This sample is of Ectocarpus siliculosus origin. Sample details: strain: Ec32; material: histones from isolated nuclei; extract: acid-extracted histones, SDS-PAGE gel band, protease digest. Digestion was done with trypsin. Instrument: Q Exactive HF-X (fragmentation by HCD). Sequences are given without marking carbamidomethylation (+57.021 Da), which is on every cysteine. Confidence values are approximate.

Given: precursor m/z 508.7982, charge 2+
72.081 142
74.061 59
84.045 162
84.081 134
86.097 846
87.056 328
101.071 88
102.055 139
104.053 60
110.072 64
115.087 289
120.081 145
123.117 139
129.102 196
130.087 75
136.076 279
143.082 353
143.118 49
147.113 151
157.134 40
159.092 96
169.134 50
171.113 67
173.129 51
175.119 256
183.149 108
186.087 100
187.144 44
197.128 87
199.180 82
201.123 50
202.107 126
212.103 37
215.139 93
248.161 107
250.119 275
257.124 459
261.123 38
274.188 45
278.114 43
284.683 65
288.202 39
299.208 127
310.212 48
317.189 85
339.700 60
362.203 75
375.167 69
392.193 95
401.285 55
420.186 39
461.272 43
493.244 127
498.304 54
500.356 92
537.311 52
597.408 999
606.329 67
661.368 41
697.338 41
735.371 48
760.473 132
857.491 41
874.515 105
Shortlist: {"AANYPVLIR": "99%"}
PTMs: none | Theoretical neutral mass: 1015.5815 Da | Error: +0.4 ppm | Neutral mass: 1015.582 Da | Residues whose order the peaks leave open: none
Assignments: {"y1": 175.119, "y2": 288.202, "y3": 401.285, "y4": 500.356, "y5": 597.408, "y5++": 299.208, "y6": 760.473, "y7": 874.515, "b2": 143.082, "b3": 257.124, "b4": 420.186, "y7-NH3": 857.491, "a2": 115.087, "a4": 392.193, "internal PV-CO": 169.134, "internal AN": 186.087, "internal PV": 197.128, "internal NY-CO": 250.119, "internal YP": 261.123, "internal NY": 278.114, "internal PVL": 310.212, "internal NYP": 375.167, "imm V": 72.081, "imm L/I": 86.097, "imm N": 87.056, "imm Y": 136.076}